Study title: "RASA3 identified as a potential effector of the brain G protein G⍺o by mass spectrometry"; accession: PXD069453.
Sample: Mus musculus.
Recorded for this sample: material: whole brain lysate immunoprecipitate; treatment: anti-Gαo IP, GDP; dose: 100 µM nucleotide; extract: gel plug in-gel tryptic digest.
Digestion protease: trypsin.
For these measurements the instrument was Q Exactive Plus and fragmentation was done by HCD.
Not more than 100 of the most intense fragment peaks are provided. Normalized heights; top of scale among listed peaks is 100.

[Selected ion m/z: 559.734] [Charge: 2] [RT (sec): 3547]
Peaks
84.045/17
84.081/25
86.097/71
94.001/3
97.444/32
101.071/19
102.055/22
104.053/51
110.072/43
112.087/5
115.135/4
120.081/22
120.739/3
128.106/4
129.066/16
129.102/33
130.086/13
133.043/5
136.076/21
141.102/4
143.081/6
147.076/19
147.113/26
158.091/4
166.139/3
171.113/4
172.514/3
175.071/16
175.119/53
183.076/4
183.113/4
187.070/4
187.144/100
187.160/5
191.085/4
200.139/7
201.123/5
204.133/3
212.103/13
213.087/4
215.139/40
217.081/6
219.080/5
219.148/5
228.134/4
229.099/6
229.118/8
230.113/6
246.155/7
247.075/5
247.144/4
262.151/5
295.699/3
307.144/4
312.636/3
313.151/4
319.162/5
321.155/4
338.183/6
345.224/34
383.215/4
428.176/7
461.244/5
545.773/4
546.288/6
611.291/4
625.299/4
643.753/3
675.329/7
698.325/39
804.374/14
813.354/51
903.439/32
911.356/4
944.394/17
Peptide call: SSMDSC(cam)LYR (near certain, 99%)
Chemical formula: C44H71N13O17S2
Calculated monoisotopic mass: 1117.4532 Da
Matched intensity: 34%
Cleavages seen: 6 of 8
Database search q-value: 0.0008
Source protein: Protein TANC2 (Tanc2, A2A690)
Organism: Mus musculus
Order taken from the database: C6-L7
Assignments: 86.097 = imm(L/I), 175.119 = y1, 813.354 = y6, 104.053 = imm(M), 698.325 = y5, 136.076 = imm(Y), 147.076 = a2, 944.394 = y7, 175.071 = b2, 338.183 = y2, 133.043 = imm(C(cam)), 112.087 = imm(R-NH3), 158.091 = y1-NH3, 321.155 = y2-NH3, 611.291 = y4